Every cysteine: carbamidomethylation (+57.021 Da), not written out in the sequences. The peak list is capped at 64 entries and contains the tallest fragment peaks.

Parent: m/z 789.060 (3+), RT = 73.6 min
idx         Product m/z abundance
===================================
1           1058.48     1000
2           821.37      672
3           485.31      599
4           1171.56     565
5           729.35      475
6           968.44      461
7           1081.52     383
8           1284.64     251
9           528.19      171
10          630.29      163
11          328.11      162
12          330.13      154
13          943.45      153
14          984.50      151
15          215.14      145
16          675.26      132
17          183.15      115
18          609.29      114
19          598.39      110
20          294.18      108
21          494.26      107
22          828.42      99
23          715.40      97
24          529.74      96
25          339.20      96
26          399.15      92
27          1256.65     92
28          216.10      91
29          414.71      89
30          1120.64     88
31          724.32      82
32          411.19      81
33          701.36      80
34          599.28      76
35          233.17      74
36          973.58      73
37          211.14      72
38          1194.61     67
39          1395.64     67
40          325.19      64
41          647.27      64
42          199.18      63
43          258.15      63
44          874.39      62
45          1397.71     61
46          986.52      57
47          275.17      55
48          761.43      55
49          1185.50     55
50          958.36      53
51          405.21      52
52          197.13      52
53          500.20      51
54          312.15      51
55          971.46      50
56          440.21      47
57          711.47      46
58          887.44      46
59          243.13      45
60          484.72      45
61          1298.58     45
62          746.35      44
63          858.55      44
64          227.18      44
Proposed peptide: DRETGAVVDDLIIFPDDAEFK (confidence 99%)
Modified residues: none; Chemical formula: C105H161N25O37; Theoretical neutral mass: 2364.1485 Da; Cleavages seen: 13 of 20
Assigned peaks: 1058.48 b10 | 821.37 y7 | 1171.56 b11 | 729.35 b7 | 968.44 y8 | 1081.52 y9 | 1284.64 b12 | 528.19 int(PDDAE) | 630.29 b6 | 328.11 int(PDD) | 330.13 int(VDD) | 943.45 b9 | 675.26 int(PDDAEF) | 609.29 y5 | 294.18 y2 | 494.26 y4 | 828.42 b8 | 529.74 b10^2 | 399.15 int(PDDA) | 1256.65 a12 | 414.71 b8^2 | 724.32 y6 | 411.19 y7^2 | 701.36 a7 | 1194.61 y10 | 199.18 int(LI-CO) | 405.21 y3-H2O | 484.72 y8^2 | 227.18 int(LI)
Probably mixed in: QMSANQTPIPLNIECFMEDK (3+, m/z 789.36): 958.36 y7 | 971.46 b9 | 1185.50 y9 | 1298.58 y10 | 1395.64 y11

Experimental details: The protein sample was treated with trypsin for digestion. Precursor fragmentation: HCD.